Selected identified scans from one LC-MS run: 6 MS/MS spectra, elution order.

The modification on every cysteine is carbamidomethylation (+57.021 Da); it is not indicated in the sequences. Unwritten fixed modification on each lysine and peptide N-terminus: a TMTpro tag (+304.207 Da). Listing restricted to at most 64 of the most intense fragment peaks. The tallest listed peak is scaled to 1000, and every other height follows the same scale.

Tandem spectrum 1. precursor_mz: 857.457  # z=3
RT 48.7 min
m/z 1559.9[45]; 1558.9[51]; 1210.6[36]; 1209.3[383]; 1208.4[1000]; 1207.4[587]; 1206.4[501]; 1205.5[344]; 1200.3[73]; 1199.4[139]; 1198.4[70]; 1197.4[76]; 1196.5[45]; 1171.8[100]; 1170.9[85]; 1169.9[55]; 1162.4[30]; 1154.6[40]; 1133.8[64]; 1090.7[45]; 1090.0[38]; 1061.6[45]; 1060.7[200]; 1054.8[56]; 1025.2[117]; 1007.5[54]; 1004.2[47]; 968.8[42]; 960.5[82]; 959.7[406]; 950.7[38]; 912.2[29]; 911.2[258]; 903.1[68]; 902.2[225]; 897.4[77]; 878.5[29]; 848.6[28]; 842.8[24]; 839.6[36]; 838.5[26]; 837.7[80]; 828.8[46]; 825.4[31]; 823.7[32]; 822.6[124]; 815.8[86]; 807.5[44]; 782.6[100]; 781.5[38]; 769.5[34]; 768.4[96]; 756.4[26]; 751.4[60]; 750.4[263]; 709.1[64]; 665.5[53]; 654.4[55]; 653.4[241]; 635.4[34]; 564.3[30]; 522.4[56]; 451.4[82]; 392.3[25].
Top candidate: SATADQEFSKEDMAK, probability 0.99
Peak annotations:
y1 451.4
y2 522.4
y3 653.4
y4 768.4
y5 897.4
y6²⁺ 665.5
y7²⁺ 709.1
y8²⁺ 782.6
y10²⁺ 911.2
y12²⁺ 1004.2
y13²⁺ 1054.8
y14²⁺ 1090.0
b1 392.3
b3 564.3
b5 750.4
b6 878.5
b7 1007.5
b8 1154.6
b10²⁺ 837.7
b12²⁺ 959.7
b13²⁺ 1025.2
b14²⁺ 1060.7
b11²⁺ or y10-H2O²⁺ 902.2
y3 iso1 654.4
y4 iso1 769.5

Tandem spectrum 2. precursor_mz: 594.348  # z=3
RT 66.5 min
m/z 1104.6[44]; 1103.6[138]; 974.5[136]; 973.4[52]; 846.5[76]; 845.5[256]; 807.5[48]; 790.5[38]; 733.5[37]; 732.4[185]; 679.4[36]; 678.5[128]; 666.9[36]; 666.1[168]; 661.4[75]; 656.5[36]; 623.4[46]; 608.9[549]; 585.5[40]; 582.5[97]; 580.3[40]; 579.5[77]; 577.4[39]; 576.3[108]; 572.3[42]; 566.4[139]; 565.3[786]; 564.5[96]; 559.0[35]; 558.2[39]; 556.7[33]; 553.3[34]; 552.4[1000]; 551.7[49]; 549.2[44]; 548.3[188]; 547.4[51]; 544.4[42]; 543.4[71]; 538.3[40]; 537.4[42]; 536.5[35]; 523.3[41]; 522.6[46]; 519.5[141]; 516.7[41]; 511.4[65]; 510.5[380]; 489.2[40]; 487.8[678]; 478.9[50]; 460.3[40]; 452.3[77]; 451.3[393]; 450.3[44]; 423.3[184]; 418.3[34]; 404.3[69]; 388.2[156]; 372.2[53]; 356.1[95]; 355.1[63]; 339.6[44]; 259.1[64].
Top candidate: IADQLEELNK, probability 0.99
Peak annotations:
y1 451.3
y2 565.3
y3 678.5
y4 807.5
y4²⁺ 404.3
b1 418.3
b4 732.4
b5 845.5
b5²⁺ 423.3
b6 974.5
b6²⁺ 487.8
b7 1103.6
b7²⁺ 552.4
b8²⁺ 608.9
b9²⁺ 666.1
y2-H2O 547.4
y2-NH3 548.3
y3-NH3 661.4
y4-NH3 790.5
a3 576.3
y1 iso1 452.3
y2-NH3 iso1 549.2
y2 iso1 566.4
y3 iso1 679.4
b4 iso1 733.5
b5 iso1 846.5
b7 iso1 1104.6

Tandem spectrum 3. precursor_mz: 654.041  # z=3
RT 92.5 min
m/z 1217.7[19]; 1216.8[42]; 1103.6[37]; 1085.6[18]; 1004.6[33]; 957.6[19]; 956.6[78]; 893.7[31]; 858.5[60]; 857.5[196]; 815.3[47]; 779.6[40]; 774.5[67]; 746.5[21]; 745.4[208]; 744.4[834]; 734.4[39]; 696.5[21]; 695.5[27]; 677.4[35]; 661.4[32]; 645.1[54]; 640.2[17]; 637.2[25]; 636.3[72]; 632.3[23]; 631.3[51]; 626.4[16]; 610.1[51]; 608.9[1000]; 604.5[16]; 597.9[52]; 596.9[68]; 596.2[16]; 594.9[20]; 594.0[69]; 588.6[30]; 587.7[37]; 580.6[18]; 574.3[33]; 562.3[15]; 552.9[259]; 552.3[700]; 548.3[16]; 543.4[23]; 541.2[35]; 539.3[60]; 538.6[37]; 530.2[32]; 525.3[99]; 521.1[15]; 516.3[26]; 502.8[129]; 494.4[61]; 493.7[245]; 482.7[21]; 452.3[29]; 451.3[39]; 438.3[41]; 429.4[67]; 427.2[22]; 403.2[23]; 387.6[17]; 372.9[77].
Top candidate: QEVITEVIPMLEVR, probability 0.99
Peak annotations:
y3 403.2
y4 516.3
y6 744.4
y7 857.5
y7²⁺ 429.4
y8 956.6
y10²⁺ 594.0
b2 562.3
b3 661.4
b4 774.5
b6 1004.6
b6²⁺ 502.8
b7 1103.6
b7²⁺ 552.3
b8 1216.8
b8²⁺ 608.9
b11²⁺ 779.6
b13²⁺ 893.7
y6 iso1 745.4
y8 iso1 957.6
b8 iso1 1217.7

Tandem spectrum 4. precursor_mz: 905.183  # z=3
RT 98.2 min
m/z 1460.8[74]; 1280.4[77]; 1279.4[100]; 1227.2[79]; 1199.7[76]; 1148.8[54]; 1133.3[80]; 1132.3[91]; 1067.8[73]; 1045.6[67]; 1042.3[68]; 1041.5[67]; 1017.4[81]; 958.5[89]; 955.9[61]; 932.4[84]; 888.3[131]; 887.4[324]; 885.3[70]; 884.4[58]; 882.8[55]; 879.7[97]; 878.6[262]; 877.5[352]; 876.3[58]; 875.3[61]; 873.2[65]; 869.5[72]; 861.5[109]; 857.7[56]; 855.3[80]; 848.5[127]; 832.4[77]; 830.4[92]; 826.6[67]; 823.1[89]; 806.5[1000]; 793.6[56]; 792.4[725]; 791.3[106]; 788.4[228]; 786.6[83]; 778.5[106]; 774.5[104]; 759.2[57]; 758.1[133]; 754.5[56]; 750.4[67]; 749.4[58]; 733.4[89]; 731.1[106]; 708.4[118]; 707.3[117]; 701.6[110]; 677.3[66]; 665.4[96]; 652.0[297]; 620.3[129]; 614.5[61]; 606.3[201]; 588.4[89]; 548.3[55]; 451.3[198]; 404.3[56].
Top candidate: LIQEQEQELVGALAADLHK, probability 0.90
Peak annotations:
y1 451.3
y2 588.4
y3 701.6
y5 887.4
y6 958.5
y9 1199.7
y18²⁺ 1148.8
b4 788.4
b6 1045.6
b8²⁺ 652.0
b9²⁺ 708.4
b10²⁺ 758.1
b11²⁺ 786.6
b18²⁺ 1132.3
y5 iso1 888.3

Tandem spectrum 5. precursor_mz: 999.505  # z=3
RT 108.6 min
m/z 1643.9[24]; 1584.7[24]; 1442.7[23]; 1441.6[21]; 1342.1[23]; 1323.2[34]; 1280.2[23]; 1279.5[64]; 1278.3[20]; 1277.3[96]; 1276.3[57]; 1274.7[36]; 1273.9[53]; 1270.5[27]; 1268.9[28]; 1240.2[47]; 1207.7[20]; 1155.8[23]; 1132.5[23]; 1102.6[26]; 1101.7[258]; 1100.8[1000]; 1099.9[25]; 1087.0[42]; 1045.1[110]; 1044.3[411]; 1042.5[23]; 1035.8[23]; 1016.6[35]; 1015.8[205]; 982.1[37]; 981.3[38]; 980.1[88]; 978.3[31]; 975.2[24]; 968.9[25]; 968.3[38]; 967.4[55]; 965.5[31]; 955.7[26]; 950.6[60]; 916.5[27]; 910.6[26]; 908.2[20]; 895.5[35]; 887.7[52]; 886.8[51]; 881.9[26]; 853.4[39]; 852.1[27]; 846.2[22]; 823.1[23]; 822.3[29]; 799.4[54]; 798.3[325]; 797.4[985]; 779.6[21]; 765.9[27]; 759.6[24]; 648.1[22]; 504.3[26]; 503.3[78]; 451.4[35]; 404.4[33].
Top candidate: VVPGAAENIEDMLEWAGIPPDESPR, probability 0.90
Peak annotations:
y7 797.4
y9 967.4
b1 404.4
b2 503.3
b8 1042.5
b9 1155.8
b12²⁺ 765.9
b13 1643.9
b15²⁺ 980.1
b16²⁺ 1015.8
b17²⁺ 1044.3
b18²⁺ 1100.8
b2 iso1 504.3
y7 iso1 798.3
y9 iso1 968.3

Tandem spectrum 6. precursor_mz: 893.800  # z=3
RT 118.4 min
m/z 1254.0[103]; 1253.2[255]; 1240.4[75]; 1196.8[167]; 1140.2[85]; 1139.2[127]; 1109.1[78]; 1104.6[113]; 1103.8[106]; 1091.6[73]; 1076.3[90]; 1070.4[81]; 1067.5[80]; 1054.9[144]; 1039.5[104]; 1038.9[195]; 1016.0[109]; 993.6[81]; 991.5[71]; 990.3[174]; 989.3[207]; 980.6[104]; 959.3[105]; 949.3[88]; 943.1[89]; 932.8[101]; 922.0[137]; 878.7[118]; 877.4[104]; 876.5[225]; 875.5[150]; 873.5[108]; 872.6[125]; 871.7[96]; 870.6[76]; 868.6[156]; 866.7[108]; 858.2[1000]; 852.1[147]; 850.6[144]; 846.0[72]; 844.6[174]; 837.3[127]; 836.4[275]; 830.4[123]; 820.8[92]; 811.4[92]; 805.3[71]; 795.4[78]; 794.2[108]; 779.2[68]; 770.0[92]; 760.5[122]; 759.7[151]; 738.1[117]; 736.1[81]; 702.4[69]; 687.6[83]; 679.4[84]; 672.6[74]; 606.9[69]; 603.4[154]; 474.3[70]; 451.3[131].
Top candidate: LILDISADSEIEENMVEWLR, probability 0.90
Peak annotations:
y3 474.3
y4 603.4
y5 702.4
b5 872.6
b11²⁺ 738.1
b17²⁺ 1103.8
b18²⁺ 1196.8
b19²⁺ 1253.2
b10-H2O²⁺ 672.6
b13-H2O²⁺ 858.2

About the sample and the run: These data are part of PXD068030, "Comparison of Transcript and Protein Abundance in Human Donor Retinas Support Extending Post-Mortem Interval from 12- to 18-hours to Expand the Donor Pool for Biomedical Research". Source organism: Homo sapiens. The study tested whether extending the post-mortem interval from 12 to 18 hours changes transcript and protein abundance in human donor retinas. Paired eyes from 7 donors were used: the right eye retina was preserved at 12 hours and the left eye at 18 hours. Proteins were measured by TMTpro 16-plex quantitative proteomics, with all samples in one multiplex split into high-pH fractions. Retina punches were lysed in SDS/TEAB by bead beating and sonication, then S-Trap trypsin digested and TMTpro 16-plex labelled. The mixture was split into 20 online high-pH fractions, then run on low-pH 140-min RP LC on an Orbitrap Eclipse with SPS-MS3. Proteins were cut into peptides with trypsin. Note that the data were acquired on Orbitrap Eclipse with CID fragmentation. Fragment masses are of low resolution, good to about 0.5 m/z.